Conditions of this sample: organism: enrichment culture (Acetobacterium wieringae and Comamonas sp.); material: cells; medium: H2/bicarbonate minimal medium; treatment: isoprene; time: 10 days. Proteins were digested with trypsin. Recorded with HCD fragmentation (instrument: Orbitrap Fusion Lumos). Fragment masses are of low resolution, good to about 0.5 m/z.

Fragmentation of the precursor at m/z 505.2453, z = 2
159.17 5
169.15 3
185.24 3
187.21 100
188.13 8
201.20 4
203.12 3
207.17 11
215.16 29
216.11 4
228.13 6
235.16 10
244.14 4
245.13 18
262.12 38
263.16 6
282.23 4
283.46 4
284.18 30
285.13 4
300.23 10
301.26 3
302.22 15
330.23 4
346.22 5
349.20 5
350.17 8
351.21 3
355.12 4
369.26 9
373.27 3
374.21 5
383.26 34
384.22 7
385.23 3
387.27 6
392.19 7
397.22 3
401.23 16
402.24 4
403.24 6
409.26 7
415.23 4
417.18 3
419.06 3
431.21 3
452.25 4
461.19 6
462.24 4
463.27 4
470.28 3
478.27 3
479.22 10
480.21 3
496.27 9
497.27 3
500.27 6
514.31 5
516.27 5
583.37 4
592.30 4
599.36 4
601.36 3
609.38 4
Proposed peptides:
#1 DVSVISFNE: very high, 99%
Modified residues: none
Monoisotopic mass: 1008.4764 Da
Mass error: -0.3 ppm
Share of listed intensity explained: 62%
Bond coverage: 6 of 8
Precursor neutral mass: 1008.476 Da
Order not shown by the fragments: D1-V2, N8-E9
Identified fragments:
159.17 5 n/a
169.15 3 n/a
185.24 3 n/a
187.21 100 a2
188.13 8 n/a
201.20 4 n/a
203.12 3 n/a
207.17 11 n/a
215.16 29 b2
216.11 4 n/a
228.13 6 n/a
235.16 10 n/a
244.14 4 y2-H2O
245.13 18 y2-NH3
262.12 38 y2
263.16 6 n/a
282.23 4 n/a
283.46 4 n/a
284.18 30 b3-H2O
285.13 4 n/a
300.23 10 n/a
301.26 3 n/a
302.22 15 b3
330.23 4 n/a
346.22 5 n/a
349.20 5 n/a
350.17 8 n/a
351.21 3 n/a
355.12 4 n/a
369.26 9 n/a
373.27 3 n/a
374.21 5 n/a
383.26 34 b4-H2O
384.22 7 b4-H2O iso1
385.23 3 n/a
387.27 6 n/a
392.19 7 y3-NH3
397.22 3 n/a
401.23 16 b4
402.24 4 b4 iso1
403.24 6 n/a
409.26 7 y3
415.23 4 n/a
417.18 3 n/a
419.06 3 n/a
431.21 3 n/a
452.25 4 n/a
461.19 6 n/a
462.24 4 n/a
463.27 4 n/a
470.28 3 n/a
478.27 3 y4-H2O
479.22 10 y4-NH3
480.21 3 y4-NH3 iso1
496.27 9 n/a
497.27 3 n/a
500.27 6 n/a
514.31 5 b5
516.27 5 n/a
583.37 4 b6-H2O
592.30 4 y5-NH3
599.36 4 n/a
601.36 3 b6
609.38 4 y5